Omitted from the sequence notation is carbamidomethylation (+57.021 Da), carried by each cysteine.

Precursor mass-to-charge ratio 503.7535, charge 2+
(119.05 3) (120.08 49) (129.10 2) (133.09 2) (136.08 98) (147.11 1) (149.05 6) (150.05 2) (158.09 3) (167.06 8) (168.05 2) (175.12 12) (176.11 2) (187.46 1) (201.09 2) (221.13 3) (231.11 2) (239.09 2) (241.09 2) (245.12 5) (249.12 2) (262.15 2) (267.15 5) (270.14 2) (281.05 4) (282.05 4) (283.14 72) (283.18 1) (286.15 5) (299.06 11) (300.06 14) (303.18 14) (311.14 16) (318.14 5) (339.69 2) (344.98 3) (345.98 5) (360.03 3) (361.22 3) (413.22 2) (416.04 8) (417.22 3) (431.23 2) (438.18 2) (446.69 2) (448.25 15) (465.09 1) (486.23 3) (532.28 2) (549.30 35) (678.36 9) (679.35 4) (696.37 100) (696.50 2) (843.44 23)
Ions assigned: 120.08: imm. F, 136.08: imm. Y, 158.09: y1-NH3, 175.12: y1, 221.13: FT-CO internal, 231.11: FT-H2O internal, 245.12: y2-NH3, 249.12: FT internal, 262.15: y2, 283.14: a2, 311.14: b2, 339.69: y6-H2O 2+, 361.22: y3, 413.22: y7-H2O 2+, 431.23: y4-NH3, 448.25: y4, 549.30: y5, 678.36: y6-H2O, 696.37: y6, 843.44: y7
Putative peptide: YFFTSVSR
P(correct): 99%
Modifications: none
Chemical formula: C48H67N11O13
Precursor mass error: +0.5 ppm
Backbone bonds with an ion: 7 of 7
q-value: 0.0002
Protein match: HLA class I histocompatibility antigen, A alpha chain (HLA-A, P04439)
Residues whose order the peaks leave open: none

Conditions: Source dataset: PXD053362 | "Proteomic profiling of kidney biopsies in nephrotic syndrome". Sample origin: Homo sapiens. Recorded for this sample: material: laser-microdissected kidney biopsy tissue (FFPE); clinical group: idiopathic nephrotic syndrome. The protease here was trypsin. Mass spectrometer Orbitrap Exploris 480, fragmentation HCD.